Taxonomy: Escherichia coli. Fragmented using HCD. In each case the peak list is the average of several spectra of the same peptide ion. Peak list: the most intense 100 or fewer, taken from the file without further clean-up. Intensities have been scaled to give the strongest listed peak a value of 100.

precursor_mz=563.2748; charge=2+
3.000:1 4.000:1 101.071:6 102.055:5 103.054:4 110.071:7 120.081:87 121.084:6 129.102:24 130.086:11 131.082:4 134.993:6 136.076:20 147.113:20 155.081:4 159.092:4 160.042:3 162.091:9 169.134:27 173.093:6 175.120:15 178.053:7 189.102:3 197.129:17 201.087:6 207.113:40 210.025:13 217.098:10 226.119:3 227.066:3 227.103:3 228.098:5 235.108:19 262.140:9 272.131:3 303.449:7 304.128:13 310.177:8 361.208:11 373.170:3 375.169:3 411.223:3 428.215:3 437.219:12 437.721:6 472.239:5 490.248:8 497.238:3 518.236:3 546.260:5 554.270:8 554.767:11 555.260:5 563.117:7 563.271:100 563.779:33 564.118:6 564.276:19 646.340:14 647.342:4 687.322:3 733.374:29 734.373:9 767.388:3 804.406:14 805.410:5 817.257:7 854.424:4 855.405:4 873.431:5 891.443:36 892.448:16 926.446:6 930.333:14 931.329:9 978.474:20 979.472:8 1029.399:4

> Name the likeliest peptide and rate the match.
FSSASGVEVDK, secure, 99%

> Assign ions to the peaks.
y1 +K at 147.113 | y2 +D at 262.140 | y3 +V at 361.208 | y4 +E at 490.248 | y6 +GV at 646.340 | y7 +S at 733.374 | y8 +A at 804.406 | y9 +S at 891.443 | y10 +S at 978.474 | b2 +FS at 235.108 | y1-H2O at 129.102 | y1-NH3 at 130.086 | y4-H2O at 472.239 | y9-H2O at 873.431 | y9-H2O++ at 437.219 | b2-H2O at 217.098 | b3-H2O at 304.128 | b4-H2O at 375.169 | a2 at 207.113 | p-H2O++ at 554.270 | p-NH3++ at 554.767 | p++ at 563.271 | int. SGVE at 373.170 | Imm-E at 102.055 | Imm-F at 120.081 | Imm-F isotope at 121.084 | y9-H2O++ isotope at 437.721 | p-NH3++ isotope at 555.260 | p++ isotope at 563.779 | p++ 2nd isotope at 564.276 | y6 isotope at 647.342 | y7 isotope at 734.373 | y8 isotope at 805.410 | y9 isotope at 892.448 | y10 isotope at 979.472

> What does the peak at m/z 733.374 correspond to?
m/z 733.374 is labelled y7, which refers to the last 7 residues (SGVEVDK), charge 1+.

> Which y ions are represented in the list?
y1, y2, y3, y4, y6, y7, y8, y9 and y10.

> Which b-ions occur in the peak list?
b2.